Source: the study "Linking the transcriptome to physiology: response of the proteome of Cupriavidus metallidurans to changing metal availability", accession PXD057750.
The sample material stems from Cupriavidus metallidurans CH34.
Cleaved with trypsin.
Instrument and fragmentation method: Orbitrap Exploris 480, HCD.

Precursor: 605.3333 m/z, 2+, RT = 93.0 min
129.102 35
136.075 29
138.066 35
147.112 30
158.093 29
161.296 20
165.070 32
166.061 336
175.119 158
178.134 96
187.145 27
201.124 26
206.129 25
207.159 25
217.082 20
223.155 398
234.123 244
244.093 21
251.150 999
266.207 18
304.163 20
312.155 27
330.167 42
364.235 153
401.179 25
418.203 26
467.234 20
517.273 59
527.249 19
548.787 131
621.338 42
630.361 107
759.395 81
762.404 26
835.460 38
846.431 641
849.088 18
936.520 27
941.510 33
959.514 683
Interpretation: LHISEIVNER
Probability: 99%
Molecular formula: C52H88N16O17
Calculated monoisotopic mass: 1208.6513 Da
Matched intensity: 76%
Bond coverage: 9 of 9
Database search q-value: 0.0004
Protein match: Polyribonucleotide nucleotidyltransferase (pnp, Q1LPW7)
Species: Cupriavidus metallidurans
Precursor neutral mass: 1208.652 Da
Termini: one end was not made by the enzyme
Ions assigned:
158.09 → y1-NH3
175.12 → y1
201.12 → IS internal
217.08 → SE internal
223.16 → a2
244.09 → NE internal
251.15 → b2
304.16 → y2
312.16 → ISE-H2O internal
330.17 → ISE internal
364.24 → b3
401.18 → y3-NH3
418.20 → y3
517.27 → y4
548.79 → y9^2
630.36 → y5
759.40 → y6
846.43 → y7
941.51 → y8-H2O
959.51 → y8